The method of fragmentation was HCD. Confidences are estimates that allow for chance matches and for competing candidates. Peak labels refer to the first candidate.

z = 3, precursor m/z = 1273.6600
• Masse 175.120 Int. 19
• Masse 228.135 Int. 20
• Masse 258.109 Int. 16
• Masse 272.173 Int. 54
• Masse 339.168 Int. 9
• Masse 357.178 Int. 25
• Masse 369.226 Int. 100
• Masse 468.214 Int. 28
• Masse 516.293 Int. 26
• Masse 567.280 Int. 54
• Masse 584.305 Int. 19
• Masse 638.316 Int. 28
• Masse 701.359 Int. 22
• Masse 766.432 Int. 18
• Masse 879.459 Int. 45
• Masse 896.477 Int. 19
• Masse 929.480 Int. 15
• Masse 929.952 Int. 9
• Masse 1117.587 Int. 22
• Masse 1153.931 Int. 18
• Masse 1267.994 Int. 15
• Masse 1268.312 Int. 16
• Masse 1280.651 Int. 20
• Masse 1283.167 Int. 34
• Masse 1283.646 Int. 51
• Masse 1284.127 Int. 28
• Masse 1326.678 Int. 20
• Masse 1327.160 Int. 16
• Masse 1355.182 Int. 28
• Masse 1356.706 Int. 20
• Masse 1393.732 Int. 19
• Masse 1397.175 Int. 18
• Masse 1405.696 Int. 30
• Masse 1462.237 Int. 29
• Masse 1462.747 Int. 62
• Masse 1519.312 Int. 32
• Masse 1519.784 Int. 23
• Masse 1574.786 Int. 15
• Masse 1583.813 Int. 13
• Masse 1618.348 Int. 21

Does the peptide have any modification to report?
No, none to report.

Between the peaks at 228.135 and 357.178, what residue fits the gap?
Measured gap 129.043 versus residue mass 129.043: a match to glutamate (E).

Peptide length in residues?
It has 33 residues.

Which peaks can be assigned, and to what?
y1 +R (175.120); y2 +P (272.173); y3 +P (369.226); y4 +F (516.293); y6 +HL (766.432); y9 +STY (1117.587); y10 +Y (1280.651); y11 +I (1393.732); y21 2+ (1283.167); y22 2+ +S (1326.678); y23 2+ +G (1355.182); y24 2+ +T (1405.696); y25 2+ +L (1462.237); y28 2+ +AQL (1618.348); b2 +QV (228.135); b3 +E (357.178); b5 +QV (584.305); b8 +AQL (896.477); y24-NH3 2+ (1397.175); b3-H2O (339.168); b4-NH3 (468.214); b5-NH3 (567.280); b6-NH3 (638.316); b8-NH3 (879.459); b14-H2O (1462.747); p-NH3 3+ (1267.994); int EQ (258.109)

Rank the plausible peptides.
1. QVEQVAQLLTGSPELQLQFSNDIYSTYHLFPPR - 90%

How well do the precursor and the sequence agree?
Calculation gives m/z 1273.6511, hence an error of +7.0 ppm.

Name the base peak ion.
Ion: y3. m/z: 369.226. Corresponds to the last 3 residues (PPR), charge 1+.